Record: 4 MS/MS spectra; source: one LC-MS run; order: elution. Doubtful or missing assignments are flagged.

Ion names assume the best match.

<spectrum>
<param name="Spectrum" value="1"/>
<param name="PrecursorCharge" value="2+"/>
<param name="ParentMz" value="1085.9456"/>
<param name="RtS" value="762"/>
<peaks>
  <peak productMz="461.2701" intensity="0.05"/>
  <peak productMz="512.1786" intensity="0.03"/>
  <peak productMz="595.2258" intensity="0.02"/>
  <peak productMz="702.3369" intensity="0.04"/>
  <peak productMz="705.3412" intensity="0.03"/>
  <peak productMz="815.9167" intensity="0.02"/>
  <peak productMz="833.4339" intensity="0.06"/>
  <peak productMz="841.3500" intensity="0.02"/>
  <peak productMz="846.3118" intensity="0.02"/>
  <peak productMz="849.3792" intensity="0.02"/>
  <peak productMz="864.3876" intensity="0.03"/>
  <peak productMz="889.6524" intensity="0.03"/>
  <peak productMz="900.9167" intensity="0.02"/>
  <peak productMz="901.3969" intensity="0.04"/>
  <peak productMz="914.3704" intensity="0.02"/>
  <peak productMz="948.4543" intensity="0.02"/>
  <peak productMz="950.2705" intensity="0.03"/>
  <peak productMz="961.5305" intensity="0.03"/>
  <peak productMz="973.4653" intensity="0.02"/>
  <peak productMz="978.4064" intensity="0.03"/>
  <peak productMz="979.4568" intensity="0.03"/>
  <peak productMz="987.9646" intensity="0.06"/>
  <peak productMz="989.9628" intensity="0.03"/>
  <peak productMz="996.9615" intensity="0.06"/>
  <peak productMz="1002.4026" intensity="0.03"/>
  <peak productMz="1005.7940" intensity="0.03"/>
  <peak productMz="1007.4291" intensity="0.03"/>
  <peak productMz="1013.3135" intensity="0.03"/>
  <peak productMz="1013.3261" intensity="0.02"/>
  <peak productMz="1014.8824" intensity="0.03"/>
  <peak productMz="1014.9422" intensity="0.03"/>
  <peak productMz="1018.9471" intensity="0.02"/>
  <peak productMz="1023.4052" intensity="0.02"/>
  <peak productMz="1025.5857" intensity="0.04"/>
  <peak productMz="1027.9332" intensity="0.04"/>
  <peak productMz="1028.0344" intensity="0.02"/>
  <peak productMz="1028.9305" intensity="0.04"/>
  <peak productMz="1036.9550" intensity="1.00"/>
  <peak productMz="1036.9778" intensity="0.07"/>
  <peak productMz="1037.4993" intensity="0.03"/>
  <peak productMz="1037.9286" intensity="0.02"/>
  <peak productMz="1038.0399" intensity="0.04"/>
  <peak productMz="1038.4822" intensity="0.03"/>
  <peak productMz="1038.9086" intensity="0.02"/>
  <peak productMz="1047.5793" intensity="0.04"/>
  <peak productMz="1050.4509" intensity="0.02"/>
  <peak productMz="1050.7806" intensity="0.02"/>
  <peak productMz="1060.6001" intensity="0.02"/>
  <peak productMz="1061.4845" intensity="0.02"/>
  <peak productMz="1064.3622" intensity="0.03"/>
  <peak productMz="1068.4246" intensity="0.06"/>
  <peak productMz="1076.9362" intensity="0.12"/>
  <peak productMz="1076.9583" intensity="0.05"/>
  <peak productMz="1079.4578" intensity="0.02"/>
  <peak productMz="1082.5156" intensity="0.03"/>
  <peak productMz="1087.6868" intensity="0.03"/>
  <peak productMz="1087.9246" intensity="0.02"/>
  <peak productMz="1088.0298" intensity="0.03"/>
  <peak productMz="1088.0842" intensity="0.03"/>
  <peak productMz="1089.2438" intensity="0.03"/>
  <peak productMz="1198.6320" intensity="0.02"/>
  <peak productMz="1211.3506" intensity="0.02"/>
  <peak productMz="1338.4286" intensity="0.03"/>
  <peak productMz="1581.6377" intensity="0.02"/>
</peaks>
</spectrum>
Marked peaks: 461.2701 is y4+ | 705.3412 is y6+ +DE | 833.4339 is y7+ +K | 961.5305 is y8+ +K | 1060.6001 is y9+ +V | 864.3876 is y15-H2O++ | 846.3118 is b8-H3PO4+ | 1013.3135 is b9-H3PO4+ | 914.3704 is b16-H3PO4++ | 1036.9550 is prec-H3PO4++ | 1076.9362 is prec-H2O++
Rank 1: S[Phospho]EEEQSSSS[Phospho]VKKDETNVK - speculative; SEEEQS[Phospho]SSS[Phospho]VKKDETNVK - speculative; SEEEQSSS[Phospho]S[Phospho]VKKDETNVK - speculative; SEEEQSS[Phospho]SS[Phospho]VKKDETNVK - speculative
These differ only in where the modification sits.

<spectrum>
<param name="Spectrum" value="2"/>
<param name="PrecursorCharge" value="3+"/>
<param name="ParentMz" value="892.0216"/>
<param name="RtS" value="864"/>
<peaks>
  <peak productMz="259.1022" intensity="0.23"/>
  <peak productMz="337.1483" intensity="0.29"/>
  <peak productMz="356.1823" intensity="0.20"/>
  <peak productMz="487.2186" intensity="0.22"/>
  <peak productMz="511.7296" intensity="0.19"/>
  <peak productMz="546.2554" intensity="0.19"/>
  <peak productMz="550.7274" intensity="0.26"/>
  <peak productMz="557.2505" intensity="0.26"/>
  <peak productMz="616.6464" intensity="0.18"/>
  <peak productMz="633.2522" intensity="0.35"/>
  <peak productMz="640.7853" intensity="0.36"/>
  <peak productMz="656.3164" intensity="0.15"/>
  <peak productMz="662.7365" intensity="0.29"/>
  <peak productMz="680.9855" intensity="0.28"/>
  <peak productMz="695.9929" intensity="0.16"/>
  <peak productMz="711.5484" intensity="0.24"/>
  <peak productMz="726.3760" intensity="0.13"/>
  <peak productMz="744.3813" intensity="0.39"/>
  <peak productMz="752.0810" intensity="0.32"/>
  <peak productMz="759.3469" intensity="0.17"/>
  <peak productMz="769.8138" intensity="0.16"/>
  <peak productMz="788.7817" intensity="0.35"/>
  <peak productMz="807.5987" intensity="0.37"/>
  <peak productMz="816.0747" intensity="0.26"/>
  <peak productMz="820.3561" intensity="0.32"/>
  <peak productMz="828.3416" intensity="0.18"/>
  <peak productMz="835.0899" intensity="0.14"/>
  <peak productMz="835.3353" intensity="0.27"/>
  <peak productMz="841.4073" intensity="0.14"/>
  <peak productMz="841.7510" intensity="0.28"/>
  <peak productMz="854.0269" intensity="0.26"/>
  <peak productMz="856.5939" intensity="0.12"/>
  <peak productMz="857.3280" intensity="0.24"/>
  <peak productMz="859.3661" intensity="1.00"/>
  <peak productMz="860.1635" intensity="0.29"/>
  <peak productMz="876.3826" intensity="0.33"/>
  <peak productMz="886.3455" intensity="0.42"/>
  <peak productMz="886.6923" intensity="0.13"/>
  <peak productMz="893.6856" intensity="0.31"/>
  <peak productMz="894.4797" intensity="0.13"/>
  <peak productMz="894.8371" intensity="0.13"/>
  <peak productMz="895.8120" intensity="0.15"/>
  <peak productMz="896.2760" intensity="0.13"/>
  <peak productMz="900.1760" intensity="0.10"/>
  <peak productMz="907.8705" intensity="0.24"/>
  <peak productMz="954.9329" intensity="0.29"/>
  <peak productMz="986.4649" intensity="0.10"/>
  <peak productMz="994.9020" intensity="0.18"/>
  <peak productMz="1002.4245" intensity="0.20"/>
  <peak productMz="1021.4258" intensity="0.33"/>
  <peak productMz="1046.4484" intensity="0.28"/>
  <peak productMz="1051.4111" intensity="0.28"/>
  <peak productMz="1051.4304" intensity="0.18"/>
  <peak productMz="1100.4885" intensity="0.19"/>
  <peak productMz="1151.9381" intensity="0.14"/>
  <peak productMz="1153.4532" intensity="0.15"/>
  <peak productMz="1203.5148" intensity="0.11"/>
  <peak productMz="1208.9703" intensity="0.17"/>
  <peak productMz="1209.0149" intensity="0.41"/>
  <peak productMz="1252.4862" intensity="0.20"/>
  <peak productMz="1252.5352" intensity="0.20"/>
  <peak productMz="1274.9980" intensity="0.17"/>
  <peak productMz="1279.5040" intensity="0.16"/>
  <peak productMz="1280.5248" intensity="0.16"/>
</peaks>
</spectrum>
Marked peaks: 1021.4258 is y8+ | 633.2522 is y10++ +ED | 1151.9381 is y19++ | 259.1022 is b3+ +NGS | 487.2186 is b5+ +LD | 1280.5248 is b12+ | 769.8138 is b14++ +EE | 1002.4245 is y17-NH3++ | 1046.4484 is b10-H2O+ | 859.3661 is prec-H3PO4+++ | 886.3455 is prec-NH3+++
Rank 1: NGSLDS[Phospho]PGKQDTEEDEEEDEKDK - fair; NGSLDSPGKQDT[Phospho]EEDEEEDEKDK - speculative
These differ only in where the modification sits.
Source protein: Nuclear migration protein nudC (NUDC, Q9Y266); Protein positions: 134-156

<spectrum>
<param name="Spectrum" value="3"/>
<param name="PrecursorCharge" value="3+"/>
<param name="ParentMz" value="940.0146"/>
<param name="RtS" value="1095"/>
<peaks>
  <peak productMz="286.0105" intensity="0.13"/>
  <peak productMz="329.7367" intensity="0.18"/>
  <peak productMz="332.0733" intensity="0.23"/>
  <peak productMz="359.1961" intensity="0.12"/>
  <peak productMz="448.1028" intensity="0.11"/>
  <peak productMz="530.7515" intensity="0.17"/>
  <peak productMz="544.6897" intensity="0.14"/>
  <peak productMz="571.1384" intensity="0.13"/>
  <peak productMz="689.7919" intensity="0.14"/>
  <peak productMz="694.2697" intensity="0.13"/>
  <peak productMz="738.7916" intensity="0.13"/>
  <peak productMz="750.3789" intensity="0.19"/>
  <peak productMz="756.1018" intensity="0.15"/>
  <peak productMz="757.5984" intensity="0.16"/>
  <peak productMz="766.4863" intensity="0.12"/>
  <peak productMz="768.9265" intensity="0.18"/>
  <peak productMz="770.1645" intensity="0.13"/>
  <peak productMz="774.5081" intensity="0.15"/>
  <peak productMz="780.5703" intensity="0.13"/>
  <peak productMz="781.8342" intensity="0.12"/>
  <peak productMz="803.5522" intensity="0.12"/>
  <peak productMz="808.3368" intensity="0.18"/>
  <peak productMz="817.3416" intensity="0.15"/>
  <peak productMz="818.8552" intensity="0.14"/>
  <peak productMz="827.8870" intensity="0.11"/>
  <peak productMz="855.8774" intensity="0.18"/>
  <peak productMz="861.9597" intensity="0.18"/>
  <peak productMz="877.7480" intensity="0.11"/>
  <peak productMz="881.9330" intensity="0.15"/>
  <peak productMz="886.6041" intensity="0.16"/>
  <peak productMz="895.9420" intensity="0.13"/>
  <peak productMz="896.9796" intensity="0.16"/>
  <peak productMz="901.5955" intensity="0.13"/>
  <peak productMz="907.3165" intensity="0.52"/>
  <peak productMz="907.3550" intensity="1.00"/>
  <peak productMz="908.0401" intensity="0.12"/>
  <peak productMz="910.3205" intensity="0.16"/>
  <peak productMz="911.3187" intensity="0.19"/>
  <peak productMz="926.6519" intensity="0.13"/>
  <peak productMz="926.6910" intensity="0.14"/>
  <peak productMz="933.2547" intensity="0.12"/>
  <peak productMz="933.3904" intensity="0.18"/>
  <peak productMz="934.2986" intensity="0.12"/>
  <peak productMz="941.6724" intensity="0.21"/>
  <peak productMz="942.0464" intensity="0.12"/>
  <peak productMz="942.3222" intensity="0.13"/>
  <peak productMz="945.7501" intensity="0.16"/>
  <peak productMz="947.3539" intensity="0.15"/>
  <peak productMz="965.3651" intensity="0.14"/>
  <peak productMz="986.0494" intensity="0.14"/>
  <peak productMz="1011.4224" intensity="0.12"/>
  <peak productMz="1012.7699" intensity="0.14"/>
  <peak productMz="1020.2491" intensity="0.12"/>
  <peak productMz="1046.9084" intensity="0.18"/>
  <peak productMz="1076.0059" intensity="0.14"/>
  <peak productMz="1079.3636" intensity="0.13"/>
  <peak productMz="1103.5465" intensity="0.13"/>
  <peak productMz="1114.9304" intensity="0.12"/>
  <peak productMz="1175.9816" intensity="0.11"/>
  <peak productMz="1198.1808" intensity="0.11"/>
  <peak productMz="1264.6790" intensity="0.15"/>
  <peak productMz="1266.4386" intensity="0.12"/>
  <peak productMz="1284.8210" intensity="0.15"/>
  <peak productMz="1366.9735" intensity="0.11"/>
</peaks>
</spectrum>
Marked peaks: 530.7515 is y9++ | 781.8342 is y13++ | 817.3416 is y14++ +A | 1046.9084 is y17++ +Y[Phospho]SE | 808.3368 is y14-H2O++ | 907.3550 is prec-H3PO4+++
Rank 1: GRS[Phospho]TDEY[Phospho]SEADEEEEEEEGKPSR - speculative; GRST[Phospho]DEY[Phospho]SEADEEEEEEEGKPSR - speculative; GRSTDEY[Phospho]S[Phospho]EADEEEEEEEGKPSR - speculative
These differ only in where the modification sits.

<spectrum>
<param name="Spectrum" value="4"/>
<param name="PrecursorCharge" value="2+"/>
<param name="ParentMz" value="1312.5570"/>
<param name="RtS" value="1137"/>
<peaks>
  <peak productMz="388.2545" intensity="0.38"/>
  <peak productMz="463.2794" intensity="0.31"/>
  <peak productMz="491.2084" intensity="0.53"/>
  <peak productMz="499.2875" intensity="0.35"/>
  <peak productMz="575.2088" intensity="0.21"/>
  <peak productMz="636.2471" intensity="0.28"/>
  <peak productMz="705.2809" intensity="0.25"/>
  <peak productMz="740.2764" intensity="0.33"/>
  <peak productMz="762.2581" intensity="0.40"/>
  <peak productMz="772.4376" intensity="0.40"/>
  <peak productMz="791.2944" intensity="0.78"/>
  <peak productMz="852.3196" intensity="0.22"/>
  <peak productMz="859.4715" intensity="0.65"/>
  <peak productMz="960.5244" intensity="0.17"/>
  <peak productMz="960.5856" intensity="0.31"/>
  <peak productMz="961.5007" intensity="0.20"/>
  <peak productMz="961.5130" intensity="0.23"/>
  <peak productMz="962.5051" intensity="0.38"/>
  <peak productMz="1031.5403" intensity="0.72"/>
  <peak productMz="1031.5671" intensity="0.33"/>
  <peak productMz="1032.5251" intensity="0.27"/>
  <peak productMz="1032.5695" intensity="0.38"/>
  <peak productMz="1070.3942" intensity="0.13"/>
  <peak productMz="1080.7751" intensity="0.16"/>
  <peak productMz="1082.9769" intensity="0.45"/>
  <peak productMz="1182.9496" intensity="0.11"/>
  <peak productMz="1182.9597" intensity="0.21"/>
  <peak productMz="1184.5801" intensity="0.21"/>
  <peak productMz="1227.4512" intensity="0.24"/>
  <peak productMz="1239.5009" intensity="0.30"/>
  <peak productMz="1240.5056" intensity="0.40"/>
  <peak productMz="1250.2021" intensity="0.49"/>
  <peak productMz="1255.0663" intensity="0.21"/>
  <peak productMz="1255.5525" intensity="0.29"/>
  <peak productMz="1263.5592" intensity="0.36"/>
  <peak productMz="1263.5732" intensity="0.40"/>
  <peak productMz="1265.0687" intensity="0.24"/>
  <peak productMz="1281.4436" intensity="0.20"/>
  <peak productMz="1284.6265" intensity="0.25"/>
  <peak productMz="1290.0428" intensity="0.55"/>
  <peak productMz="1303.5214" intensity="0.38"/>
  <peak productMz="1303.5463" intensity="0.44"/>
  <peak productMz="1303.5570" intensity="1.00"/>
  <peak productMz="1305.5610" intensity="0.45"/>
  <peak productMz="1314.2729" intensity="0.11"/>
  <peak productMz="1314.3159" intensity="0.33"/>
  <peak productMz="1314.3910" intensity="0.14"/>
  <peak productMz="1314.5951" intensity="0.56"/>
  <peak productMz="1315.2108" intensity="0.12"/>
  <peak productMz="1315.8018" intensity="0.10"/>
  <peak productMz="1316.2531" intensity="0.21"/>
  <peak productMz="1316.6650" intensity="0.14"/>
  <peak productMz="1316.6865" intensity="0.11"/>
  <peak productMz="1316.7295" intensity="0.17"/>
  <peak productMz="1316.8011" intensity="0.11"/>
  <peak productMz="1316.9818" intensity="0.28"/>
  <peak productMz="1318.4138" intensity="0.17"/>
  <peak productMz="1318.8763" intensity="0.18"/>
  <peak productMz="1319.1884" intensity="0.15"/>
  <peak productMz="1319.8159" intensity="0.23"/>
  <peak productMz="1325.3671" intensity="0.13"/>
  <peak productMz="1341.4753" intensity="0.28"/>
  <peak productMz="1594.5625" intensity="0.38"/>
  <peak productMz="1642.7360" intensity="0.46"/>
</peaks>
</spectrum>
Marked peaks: 388.2545 is y3+ +QLK | 772.4376 is y6+ +QQQ | 859.4715 is y7+ +S | 960.5244 is y8+ +T | 1031.5403 is y9+ +A | 1070.3942 is b11+ | 499.2875 is y4-NH3+ | 791.2944 is b8-H2O+ | 1263.5732 is prec-H3PO4++ | 1303.5463 is prec-H2O++
Rank 1: MAEESSSSSSSSS[Phospho]PTAATSQQQQLK - tentative; MAEESSSSSSSS[Phospho]SPTAATSQQQQLK - speculative; MAEESSSSSSSSSPT[Phospho]AATSQQQQLK - speculative
These differ only in where the modification sits.

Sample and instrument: The sample was sourced from Homo sapiens. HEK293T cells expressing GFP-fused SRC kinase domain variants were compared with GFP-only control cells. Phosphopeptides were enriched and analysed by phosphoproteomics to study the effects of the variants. Experimental condition: strain: HEK293T; material: cell lysate; extract: TiO2 phosphopeptide enrichment. The peptides come from proteins digested with trypsin.